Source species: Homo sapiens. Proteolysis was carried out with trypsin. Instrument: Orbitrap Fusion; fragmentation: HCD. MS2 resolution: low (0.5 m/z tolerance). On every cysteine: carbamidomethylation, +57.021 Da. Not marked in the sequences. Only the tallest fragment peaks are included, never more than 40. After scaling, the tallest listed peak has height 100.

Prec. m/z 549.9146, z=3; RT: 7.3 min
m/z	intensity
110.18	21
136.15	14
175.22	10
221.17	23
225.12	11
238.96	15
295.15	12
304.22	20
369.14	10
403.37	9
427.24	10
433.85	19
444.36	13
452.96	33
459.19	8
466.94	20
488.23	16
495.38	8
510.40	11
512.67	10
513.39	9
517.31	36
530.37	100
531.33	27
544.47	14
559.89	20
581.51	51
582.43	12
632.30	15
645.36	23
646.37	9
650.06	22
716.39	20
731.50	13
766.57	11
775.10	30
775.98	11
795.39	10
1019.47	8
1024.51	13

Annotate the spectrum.
175.22 (y1) | 304.22 (y2) | 530.37 (y4) | 645.36 (y5) | 716.39 (y6) | 427.24 (y7++) | 1024.51 (y9) | 512.67 (y9++) | 581.51 (y10++) | 650.06 (y11++) | 433.85 (y11+++) | 731.50 (y12++) | 488.23 (y12+++) | 775.10 (y13++) | 517.31 (y13+++) | 795.39 (b7) | 466.94 (b8++) | 559.89 (b10++) | 110.18 (imm. H) | 136.15 (imm. Y) | 531.33 (y4 iso1) | 646.37 (y5 iso1)

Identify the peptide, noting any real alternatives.
1. VSYHHGNHADPEER (confident)

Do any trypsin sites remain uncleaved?
The peptide contains none.